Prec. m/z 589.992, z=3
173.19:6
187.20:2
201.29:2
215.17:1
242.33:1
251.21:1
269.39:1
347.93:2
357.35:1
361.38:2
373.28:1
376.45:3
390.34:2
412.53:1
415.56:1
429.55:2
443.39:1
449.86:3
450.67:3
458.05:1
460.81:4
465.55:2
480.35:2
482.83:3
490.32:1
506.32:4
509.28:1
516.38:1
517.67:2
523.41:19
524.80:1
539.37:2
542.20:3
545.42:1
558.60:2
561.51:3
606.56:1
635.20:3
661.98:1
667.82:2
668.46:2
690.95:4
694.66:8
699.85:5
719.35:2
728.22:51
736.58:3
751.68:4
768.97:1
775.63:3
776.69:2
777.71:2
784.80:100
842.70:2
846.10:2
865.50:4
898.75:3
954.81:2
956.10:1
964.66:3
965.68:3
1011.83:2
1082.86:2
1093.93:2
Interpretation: SILGEEGALFPH(+57.02)IVTK [about even]
Assigned peaks: 376.45 is y_6++ | 449.86 is y_7++ | 506.32 is y_8++ | 635.20 is y_11++ | 728.22 is y_13++ | 784.80 is y_14++ | 523.41 is y_14+++ | 201.29 is b_2 | 173.19 is a_2

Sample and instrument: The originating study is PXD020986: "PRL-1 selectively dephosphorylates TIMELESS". Organism: Drosophila melanogaster. Sample details: strain: S2; material: cells, immunoprecipitated gel band. The digesting enzyme was trypsin. MS instrument: LTQ Orbitrap Elite | fragmentation: CID. Fragments were measured at unit resolution, so match them within 0.5 m/z.